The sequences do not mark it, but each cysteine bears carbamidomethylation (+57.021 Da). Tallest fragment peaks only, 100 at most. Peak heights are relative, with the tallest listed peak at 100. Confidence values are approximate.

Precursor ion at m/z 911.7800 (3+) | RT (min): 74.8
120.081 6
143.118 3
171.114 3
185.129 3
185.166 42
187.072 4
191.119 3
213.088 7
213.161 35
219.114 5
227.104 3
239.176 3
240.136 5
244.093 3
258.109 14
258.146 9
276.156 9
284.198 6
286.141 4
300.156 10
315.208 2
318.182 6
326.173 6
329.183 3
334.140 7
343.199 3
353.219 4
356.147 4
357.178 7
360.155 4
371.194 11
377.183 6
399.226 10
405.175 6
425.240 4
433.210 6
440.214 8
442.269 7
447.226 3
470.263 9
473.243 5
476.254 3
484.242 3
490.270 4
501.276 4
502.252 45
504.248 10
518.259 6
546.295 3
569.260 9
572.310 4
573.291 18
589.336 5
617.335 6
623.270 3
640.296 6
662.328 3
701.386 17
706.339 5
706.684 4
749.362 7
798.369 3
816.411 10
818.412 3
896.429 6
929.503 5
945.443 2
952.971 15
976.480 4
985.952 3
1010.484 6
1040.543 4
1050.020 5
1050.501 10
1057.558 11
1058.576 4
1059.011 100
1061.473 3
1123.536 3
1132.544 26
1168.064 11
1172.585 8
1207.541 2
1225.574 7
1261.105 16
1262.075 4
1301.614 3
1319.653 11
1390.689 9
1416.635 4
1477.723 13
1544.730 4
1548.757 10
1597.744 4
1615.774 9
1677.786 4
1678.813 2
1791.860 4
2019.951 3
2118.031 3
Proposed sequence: VLADAFPDLNEASAFDQIDKAPEEK
How sure: 99%
Elemental formula: C121H185N29O43; Share of listed intensity explained: 79%; Bond coverage: 20 of 24; Neutral mass: 2732.318 Da
Assigned peaks: 120.081 (imm(F)) | 185.129 (int. LA) | 185.166 (a2) | 187.072 (int. AD) | 191.119 (int. AF-CO) | 213.088 (int. PD) | 213.161 (b2) | 219.114 (int. AF) | 227.104 (int. PE) | 244.093 (int. NE) | 258.109 (int. ADA) | 258.146 (y2-H2O) | 276.156 (y2) | 284.198 (b3) | 300.156 (int. LAD) | 326.173 (int. PDL) | 334.140 (int. DAF) | 356.147 (int. PEE) | 357.178 (int. LNE) | 360.155 (int. FPD) | 371.194 (int. LADA) | 377.183 (int. ASAF) | 399.226 (b4) | 440.214 (int. PDLN) | 442.269 (a5) | 470.263 (b5) | 473.243 (int. FPDL) | 484.242 (y4-H2O) | 502.252 (y4) | 504.248 (int. FDQI) | 569.260 (int. PDLNE) | 573.291 (y5) | 589.336 (a6) | 617.335 (b6) | 640.296 (int. PDLNEA) | 701.386 (y6) | 816.411 (y7) | 896.429 (y16++) | 929.503 (y8) | 952.971 (y17++) | 1010.484 (y18++) | 1050.501 (y19-NH3++) | 1057.558 (y9) | 1059.011 (y19++) | 1123.536 (y20-H2O++) | 1132.544 (y20++) | 1168.064 (y21++) | 1172.585 (y10) | 1225.574 (y22++) | 1261.105 (y23++) | 1319.653 (y11) | 1390.689 (y12) | 1477.723 (y13) | 1544.730 (b15-NH3) | 1548.757 (y14) | 1791.860 (y16) | 2019.951 (y18)

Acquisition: Proteins were digested with trypsin. Data were collected with HCD fragmentation on Q Exactive.